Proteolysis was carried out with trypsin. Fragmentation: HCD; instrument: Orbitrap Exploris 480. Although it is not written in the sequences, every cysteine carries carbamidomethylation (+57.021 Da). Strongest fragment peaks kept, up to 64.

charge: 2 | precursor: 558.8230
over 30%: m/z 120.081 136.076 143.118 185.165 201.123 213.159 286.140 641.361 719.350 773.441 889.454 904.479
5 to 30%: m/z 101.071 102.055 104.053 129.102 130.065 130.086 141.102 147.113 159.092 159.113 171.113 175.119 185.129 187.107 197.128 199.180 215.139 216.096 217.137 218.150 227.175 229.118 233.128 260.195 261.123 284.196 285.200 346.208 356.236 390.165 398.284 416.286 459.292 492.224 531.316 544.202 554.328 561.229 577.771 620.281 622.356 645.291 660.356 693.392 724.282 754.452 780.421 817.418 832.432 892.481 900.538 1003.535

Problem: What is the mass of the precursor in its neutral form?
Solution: 1115.631 Da, i.e. (m/z − 1.00728) × 2.

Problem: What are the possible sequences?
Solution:
1. LVMIEDGVLK	0.99

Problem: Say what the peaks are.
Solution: 147.113 = y1, 260.195 = y2, 416.286 = y4, 531.316 = y5, 660.356 = y6, 773.441 = y7, 904.479 = y8, 213.159 = b2, 129.102 = y1-H2O, 130.086 = y1-NH3, 185.165 = a2, 102.055 = imm. E, 104.053 = imm. M
Probably co-isolated: DLGIVQDMAR, charge 2, m/z 559.29; its peaks: 175.119 = y1, 229.118 = b2, 286.140 = b3, 492.224 = y4, 620.281 = y5, 719.350 = y6, 832.432 = y7, 889.454 = y8